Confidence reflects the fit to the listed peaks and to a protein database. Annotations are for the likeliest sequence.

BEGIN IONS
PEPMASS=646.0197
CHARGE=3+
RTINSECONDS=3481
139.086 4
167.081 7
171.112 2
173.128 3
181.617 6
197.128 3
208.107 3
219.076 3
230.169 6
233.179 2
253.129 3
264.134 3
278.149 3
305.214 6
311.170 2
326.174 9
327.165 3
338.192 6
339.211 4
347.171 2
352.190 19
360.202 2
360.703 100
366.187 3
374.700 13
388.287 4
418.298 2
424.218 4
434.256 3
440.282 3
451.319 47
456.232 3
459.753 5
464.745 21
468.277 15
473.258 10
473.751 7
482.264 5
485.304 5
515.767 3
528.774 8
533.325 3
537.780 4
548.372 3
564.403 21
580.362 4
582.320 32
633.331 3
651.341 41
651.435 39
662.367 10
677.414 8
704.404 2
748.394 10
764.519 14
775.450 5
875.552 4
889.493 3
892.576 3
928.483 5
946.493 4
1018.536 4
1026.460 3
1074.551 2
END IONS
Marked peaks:
m/z 305.214: whole tag
m/z 327.165: internal-PTQ
m/z 424.218: internal-PPTQ
m/z 440.282: a_1
m/z 451.319: y_1
m/z 468.277: b_1
m/z 564.403: y_2
m/z 582.320: b_2
m/z 651.341: b_3-98
m/z 651.435: y_3
m/z 748.394: b_4-98
m/z 764.519: y_4
m/z 875.552: y_5-17
m/z 892.576: y_5
m/z 946.493: b_6-98
m/z 1026.460: b_6-18
m/z 1074.551: b_7-98
Suggested sequence: [+304.2071]-YNS[+79.9663]PPTQLSLK[+304.2071] (prob. 99%)
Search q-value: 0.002 | Stretches of unproven order: S3-T6

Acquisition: organism=Homo sapiens. enzyme=trypsin. The mass spectrometer used was Orbitrap Eclipse, with HCD as the fragmentation method.